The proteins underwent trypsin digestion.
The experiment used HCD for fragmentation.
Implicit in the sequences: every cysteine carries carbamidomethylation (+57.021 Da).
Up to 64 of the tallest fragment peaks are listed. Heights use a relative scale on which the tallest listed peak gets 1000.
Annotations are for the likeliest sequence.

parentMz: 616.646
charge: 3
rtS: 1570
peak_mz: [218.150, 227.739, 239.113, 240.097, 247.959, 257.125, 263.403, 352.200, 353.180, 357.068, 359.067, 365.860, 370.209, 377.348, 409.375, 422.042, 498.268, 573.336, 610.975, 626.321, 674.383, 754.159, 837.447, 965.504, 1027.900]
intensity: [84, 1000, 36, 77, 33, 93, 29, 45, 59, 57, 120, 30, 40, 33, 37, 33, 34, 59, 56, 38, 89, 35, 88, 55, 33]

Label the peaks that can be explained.
y2 +AK (218.150); y5 +NQL (573.336); y6 +T (674.383); y7 +Y (837.447); y8 +Q (965.504); b2 +QQ (257.125); b3 +L (370.209); b4 +Q (498.268); b5 +Q (626.321); b2-H2O (239.113); b2-NH3 (240.097); b3-H2O (352.200); b3-NH3 (353.180); parent-NH3+++ (610.975)

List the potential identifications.
QQLQQEQQYTNQLAK
Posterior probability: 0.99